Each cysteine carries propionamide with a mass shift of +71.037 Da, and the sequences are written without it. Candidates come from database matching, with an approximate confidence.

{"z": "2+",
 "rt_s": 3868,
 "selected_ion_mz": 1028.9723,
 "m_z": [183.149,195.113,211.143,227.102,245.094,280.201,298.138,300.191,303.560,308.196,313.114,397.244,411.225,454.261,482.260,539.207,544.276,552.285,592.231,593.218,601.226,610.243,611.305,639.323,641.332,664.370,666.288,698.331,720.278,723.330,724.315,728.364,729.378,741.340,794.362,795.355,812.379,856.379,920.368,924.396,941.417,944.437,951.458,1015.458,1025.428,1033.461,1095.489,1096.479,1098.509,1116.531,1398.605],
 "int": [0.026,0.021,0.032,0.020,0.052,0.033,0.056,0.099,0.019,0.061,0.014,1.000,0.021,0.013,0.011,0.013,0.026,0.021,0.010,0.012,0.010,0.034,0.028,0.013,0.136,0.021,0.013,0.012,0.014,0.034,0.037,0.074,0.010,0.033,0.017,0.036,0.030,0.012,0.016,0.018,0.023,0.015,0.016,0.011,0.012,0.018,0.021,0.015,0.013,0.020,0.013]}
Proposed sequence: ENSPEALAETASESPM(ox)PPLA
Assignment confidence: 0.98
Elemental formula: C86H137N21O35S; Calculated mass: 2055.9307 Da; Error: -0.3 ppm; Matched intensity: 89%; Bond coverage: 9 of 19; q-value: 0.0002; Protein: Na(+)/H(+) exchange regulatory cofactor NHE-RF1 (NHERF1, Q3SZK8); Position in protein: 275-294; Taxon: Bos taurus; Measured neutral mass: 2055.930 Da; Order not fixed by the main ion series: E1-L7, T10-A11, S12-E13, P18-A20
Marked peaks:
- 300.191: y3+
- 397.244: y4+
- 544.276: y5+
- 641.332: y6+
- 728.364: y7+
- 944.437: y9+
- 1116.531: y11+
- 741.340: b7+
- 812.379: b8+
- 941.417: b9+
- 1098.509: y11-H2O+
- 313.114: b3-H2O+
- 539.207: b5-H2O+
- 610.243: b6-H2O+
- 723.330: b7-H2O+
- 724.315: b7-NH3+
- 794.362: b8-H2O+
- 795.355: b8-NH3+
- 924.396: b9-NH3+
- 1095.489: b11-H2O+
- 1096.479: b11-NH3+
- 1398.605: b14-H2O+
- 183.149: int PL-CO
- 195.113: int PP
- 211.143: int PL
- 227.102: int PE
- 245.094: int PM(ox)
- 298.138: int PEA
- 308.196: int PPL
- 411.225: int PEAL
- 482.260: int PEALA
- 552.285: int PM(ox)PPL
- 611.305: int PEALAE

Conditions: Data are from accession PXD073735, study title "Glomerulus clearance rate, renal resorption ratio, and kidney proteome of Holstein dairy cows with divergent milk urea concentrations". Sample source (organism): Bos taurus. Recorded for this sample: strain: German Holstein; material: kidney cortex and medulla; medium: total mixed ration, 15% crude protein. The protein sample was treated with trypsin for digestion. Acquisition was done on Q Exactive HF.